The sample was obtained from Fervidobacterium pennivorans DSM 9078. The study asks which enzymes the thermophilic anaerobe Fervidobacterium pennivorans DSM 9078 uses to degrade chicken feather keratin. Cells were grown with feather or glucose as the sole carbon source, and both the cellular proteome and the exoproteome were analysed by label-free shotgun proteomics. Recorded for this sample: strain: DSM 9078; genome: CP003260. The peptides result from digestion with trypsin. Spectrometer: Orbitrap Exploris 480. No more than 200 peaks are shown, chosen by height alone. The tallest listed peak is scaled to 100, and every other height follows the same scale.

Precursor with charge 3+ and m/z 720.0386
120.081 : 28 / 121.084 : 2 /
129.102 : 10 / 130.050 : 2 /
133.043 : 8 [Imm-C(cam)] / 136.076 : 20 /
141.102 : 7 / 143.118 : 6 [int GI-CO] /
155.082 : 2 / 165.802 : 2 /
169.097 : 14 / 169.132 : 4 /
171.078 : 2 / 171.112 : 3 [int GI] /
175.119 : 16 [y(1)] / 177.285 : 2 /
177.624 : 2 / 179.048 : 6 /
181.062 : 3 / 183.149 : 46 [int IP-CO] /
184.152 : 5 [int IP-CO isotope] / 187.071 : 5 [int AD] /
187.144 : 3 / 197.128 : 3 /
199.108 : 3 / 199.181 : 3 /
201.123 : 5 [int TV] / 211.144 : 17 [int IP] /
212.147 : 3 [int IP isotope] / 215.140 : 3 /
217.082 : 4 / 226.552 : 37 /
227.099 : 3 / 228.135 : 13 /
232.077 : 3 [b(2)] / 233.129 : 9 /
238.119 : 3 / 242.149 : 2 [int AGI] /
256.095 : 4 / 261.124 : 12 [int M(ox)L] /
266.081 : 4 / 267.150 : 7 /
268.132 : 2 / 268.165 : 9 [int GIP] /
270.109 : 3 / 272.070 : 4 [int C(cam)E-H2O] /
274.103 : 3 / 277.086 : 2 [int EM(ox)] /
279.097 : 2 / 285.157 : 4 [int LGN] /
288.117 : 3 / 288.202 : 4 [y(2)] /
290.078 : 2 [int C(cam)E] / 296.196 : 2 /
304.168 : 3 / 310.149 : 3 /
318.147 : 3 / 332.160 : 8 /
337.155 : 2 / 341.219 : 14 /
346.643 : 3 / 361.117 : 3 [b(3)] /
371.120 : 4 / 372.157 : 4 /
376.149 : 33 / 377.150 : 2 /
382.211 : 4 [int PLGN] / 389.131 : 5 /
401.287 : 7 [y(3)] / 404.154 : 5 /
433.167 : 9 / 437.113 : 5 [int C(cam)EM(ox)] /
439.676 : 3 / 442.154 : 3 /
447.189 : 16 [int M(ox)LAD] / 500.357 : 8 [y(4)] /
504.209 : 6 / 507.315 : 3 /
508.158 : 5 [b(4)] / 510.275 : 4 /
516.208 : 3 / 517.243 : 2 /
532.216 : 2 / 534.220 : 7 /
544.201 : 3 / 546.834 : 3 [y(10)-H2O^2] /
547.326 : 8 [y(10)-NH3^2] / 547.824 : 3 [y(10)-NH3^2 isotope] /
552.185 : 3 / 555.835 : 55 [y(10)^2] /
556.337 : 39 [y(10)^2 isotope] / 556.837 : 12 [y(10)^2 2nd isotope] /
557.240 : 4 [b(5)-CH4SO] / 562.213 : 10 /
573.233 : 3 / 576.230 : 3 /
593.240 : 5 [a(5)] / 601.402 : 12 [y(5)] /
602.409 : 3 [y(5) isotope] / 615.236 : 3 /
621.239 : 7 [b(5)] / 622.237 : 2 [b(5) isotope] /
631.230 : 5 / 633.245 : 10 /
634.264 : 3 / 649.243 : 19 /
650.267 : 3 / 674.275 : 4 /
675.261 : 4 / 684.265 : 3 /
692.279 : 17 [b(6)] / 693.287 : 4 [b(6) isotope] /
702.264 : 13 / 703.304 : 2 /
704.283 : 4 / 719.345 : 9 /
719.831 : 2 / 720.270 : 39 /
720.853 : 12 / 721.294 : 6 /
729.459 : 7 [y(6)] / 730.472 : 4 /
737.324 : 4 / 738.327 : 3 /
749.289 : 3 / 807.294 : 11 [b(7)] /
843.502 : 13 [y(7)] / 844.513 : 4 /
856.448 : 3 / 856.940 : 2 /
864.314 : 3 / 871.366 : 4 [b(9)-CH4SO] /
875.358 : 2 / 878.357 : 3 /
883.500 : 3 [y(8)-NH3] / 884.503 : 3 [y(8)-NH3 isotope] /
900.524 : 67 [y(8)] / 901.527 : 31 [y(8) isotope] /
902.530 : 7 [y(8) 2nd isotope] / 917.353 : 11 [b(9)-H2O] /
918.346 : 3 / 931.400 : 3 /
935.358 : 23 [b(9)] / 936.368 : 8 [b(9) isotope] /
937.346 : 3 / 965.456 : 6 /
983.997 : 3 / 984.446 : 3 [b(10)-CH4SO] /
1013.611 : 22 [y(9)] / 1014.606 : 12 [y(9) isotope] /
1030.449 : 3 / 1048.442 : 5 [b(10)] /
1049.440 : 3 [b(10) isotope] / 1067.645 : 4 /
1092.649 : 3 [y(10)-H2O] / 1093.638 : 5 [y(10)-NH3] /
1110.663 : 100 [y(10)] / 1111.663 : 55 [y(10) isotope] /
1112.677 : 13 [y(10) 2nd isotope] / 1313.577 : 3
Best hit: AC(cam)EM(ox)LADAGIPLGNQTVLLR
ID confidence: 0.99
Mass error: +0.8 ppm; Bond coverage: 17 of 19; From protein: L-lysine 2,3-aminomutase (Ferpe_0541, H9UAY6); Position in protein: 246-265; Order not shown by the fragments: A1-C2, A8-G9